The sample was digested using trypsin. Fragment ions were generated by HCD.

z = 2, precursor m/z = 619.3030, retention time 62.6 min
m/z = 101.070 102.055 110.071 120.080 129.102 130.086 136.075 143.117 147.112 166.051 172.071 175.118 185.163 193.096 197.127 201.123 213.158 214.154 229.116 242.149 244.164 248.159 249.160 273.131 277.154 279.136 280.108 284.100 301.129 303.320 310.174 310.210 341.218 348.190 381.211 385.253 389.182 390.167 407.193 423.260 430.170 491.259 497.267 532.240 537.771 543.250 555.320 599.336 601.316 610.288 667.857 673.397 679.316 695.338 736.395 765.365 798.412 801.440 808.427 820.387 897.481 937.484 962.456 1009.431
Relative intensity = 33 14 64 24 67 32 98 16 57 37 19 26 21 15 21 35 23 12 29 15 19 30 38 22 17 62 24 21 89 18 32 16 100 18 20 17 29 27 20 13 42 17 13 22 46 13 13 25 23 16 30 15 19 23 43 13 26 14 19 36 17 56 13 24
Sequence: YHEIWQAYK
ID confidence: 0.99
Elemental formula: C60H80N14O15; Calculated mass: 1236.5928 Da; Precursor mass error: -1.1 ppm; Explained intensity: 41%; Bonds covered: 7 of 8; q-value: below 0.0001; Neutral mass: 1236.591 Da; Order taken from the database: W5-Q6
Ion assignments:
101.070: Imm-Q
102.055: Imm-E
110.071: Imm-H
129.102: y1-H2O+
130.086: y1-NH3+
136.075: Imm-Y
147.112: y1+
273.131: a2+
301.129: b2+
310.174: y2+
381.211: y3+
430.170: b3+
491.259: y4-H2O+
537.771: y8++
543.250: b4+
610.288: parent-H2O++
695.338: y5+
808.427: y6+
937.484: y7+